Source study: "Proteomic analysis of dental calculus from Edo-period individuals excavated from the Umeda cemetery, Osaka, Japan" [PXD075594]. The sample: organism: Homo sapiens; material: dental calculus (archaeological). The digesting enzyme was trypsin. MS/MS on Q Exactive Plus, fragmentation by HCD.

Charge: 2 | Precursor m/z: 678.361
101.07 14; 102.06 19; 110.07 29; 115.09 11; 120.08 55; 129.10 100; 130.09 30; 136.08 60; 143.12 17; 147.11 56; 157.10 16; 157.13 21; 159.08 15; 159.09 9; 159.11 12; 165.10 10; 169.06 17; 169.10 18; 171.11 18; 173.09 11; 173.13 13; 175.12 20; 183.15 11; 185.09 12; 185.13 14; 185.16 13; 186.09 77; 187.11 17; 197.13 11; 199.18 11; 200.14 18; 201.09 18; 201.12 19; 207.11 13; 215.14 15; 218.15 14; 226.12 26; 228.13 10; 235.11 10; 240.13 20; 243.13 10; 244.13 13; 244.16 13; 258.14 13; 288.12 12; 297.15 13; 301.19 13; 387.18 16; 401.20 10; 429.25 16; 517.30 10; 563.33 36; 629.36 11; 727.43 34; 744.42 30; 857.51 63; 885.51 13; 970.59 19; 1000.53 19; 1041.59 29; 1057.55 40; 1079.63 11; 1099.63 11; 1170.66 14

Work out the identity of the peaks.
[(147.11, "y1 +K"), (218.15, "y2 +A"), (517.30, "y5 +GLE"), (727.43, "y7 +PL"), (885.51, "y9 +GT"), (1000.53, "y10 +D"), (1057.55, "y11 +G"), (186.09, "b2 +AN"), (129.10, "y1-H2O"), (130.09, "y1-NH3"), (200.14, "y2-H2O"), (201.12, "y2-NH3"), (169.06, "b2-NH3"), (102.06, "imm. E")]

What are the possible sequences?
ANIGDGTPLGLEAK - 0.99

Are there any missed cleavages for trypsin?
It has none.

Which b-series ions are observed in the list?
b2.

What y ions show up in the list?
y1, y2, y5, y7, y9, y10 and y11.